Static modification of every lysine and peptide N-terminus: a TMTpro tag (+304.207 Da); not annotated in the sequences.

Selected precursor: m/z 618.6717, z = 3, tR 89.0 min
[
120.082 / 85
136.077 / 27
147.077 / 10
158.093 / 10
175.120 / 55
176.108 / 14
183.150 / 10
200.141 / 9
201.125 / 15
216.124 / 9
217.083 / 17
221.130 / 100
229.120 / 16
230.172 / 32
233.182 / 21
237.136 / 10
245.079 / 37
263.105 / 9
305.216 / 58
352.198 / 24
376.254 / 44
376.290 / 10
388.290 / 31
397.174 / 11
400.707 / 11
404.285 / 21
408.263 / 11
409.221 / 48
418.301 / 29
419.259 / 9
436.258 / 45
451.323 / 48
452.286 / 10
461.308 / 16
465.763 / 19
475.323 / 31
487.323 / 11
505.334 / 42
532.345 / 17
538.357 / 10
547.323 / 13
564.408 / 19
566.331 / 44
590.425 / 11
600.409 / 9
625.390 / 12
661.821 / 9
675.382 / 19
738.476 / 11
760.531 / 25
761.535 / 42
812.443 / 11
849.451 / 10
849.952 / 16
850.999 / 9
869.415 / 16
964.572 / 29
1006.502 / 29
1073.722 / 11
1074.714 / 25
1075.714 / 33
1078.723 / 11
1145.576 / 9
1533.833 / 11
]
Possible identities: {"NLLSM(+15.99)YHQALSTR": "high, 90%"}
Chemical formula: C74[13C]7H133N21[15N]2O24S
Calculated monoisotopic mass: 1852.9790 Da
Explained intensity: 15%
Backbone bonds with an ion: 6 of 12
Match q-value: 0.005
Order not shown by the fragments: L3-Y6, A9-T12
Peak identities: 136.08 = imm(Y), 158.09 = y1-NH3, 175.12 = y1, 305.22 = tag ion, 419.26 = b1, 532.35 = b2, 547.32 = y5, 675.38 = y6, 812.44 = y7, 1145.58 = y10-CH4SO

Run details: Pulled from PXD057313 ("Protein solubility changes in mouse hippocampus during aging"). The sample derives from Mus musculus. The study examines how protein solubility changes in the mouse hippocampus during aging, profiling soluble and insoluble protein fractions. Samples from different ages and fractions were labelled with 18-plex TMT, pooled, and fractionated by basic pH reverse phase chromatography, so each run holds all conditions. Recorded for this sample: run type: fraction series; material: hippocampus; fraction: 15. enzyme=trypsin. The fragmentation method was HCD, and the measurements were made on Orbitrap Exploris 480.